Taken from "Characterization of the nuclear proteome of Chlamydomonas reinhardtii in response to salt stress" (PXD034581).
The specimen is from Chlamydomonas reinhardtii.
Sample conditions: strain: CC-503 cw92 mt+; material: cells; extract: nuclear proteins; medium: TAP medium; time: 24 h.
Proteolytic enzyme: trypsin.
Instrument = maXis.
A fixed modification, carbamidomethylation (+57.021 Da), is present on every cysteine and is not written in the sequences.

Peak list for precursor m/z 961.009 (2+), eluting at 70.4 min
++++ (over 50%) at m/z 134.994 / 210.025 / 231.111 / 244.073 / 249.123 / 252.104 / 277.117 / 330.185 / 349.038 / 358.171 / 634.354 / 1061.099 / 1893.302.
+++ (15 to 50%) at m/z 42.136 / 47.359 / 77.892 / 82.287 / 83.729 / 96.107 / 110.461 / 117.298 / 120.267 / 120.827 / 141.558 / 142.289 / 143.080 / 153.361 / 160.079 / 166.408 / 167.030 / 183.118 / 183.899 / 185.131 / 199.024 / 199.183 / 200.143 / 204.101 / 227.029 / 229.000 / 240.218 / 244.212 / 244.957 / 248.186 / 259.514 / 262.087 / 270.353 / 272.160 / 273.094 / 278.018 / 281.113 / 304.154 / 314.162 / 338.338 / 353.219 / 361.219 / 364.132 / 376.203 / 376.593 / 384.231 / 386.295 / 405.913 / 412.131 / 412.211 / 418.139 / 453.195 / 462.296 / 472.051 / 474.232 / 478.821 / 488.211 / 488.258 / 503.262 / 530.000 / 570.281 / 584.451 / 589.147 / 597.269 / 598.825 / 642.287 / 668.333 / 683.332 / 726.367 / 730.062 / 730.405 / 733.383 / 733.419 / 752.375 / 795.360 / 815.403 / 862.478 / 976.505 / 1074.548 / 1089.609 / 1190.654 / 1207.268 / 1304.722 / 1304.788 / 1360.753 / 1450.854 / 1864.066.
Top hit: EFVANGLTIDQVCTLLK (90%)
Modifications: only the fixed ones
Theoretical neutral mass: 1920.0026 Da
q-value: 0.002
Protein match: amidophosphoribosyltransferase (CHLRE_05g234638v5, A0A2K3DSL4)
Residues: 504-520
Order taken from the database: E1-F2, V3-N5, G6-L7, D10-Q11, C13-K17
Labelled peaks: y5 at 634.354 | y6 at 733.419 | y8 at 976.505 | y9 at 1089.609 | y10 at 1190.654 | y12 at 1360.753 | b2 at 277.117 | b3-H2O at 358.171 | b8-NH3 at 815.403 | a2 at 249.123